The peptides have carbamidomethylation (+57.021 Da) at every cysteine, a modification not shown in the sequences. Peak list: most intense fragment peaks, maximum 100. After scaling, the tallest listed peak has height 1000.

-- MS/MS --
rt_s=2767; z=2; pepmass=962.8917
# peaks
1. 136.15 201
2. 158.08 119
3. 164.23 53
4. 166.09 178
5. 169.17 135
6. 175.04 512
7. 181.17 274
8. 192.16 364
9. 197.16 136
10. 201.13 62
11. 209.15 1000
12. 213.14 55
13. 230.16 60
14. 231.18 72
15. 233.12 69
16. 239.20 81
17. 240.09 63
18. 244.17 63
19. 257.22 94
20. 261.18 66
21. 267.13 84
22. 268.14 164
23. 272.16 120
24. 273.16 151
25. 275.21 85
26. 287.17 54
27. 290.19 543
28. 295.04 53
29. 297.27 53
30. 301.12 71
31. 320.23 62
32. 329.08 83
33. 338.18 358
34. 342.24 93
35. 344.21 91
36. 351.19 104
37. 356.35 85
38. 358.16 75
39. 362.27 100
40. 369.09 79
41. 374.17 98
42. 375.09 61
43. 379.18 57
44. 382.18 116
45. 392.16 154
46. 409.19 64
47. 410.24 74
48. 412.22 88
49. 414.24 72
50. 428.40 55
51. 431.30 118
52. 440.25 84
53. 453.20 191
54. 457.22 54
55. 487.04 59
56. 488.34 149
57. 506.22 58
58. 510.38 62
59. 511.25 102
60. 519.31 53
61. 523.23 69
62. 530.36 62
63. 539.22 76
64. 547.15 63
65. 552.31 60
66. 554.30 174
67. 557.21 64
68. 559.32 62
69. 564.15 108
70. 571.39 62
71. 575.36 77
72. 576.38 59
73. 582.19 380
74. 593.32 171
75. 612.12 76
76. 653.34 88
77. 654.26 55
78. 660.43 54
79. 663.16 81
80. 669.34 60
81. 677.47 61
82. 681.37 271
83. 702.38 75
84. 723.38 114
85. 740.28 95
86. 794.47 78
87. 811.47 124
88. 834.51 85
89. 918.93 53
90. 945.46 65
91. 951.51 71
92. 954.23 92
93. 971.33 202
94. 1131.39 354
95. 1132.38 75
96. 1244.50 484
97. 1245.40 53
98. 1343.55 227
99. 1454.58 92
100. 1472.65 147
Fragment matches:
158.08  y1-NH3
175.04  y1
181.17  a2
209.15  b2
272.16  y2-H2O
273.16  y2-NH3
290.19  y2
320.23  b3-H2O
338.18  b3
453.20  b4
506.22  y4
554.30  a5
564.15  b5-H2O
575.36  y5-H2O
582.19  b5
593.32  y5
653.34  a6
681.37  b6
723.38  y6-NH3
740.28  y6
811.47  y7
971.33  y8
1131.39  y9
1132.38  y9 iso1
1244.50  y10
1245.40  y10 iso1
1343.55  y11
1454.58  y12-H2O
1472.65  y12
Assignment: AHEDEVLCCAFSTDDR
How sure: secure
Calculated monoisotopic mass: 1923.7727 Da | Share of listed intensity explained: 52% | Backbone bonds with an ion: 13 of 15 | Protein match: Apoptotic protease-activating factor 1 (APAF1, O14727) | Protein positions: 655-670 | Organism: Homo sapiens | Observed mass: 1923.769 Da

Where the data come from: organism=Homo sapiens. The sample: run type: fraction series; strain: HCCLM3; material: cultured cells; health: hepatocellular carcinoma; medium: DMEM with 10% fetal bovine serum; extract: whole-cell lysate tryptic peptides, high-pH reversed-phase fractionated; fraction: 1. Digestion: trypsin. Instrument = Q Exactive HF; fragmentation = HCD. Low-resolution MS/MS; allow 0.5 m/z on fragment masses.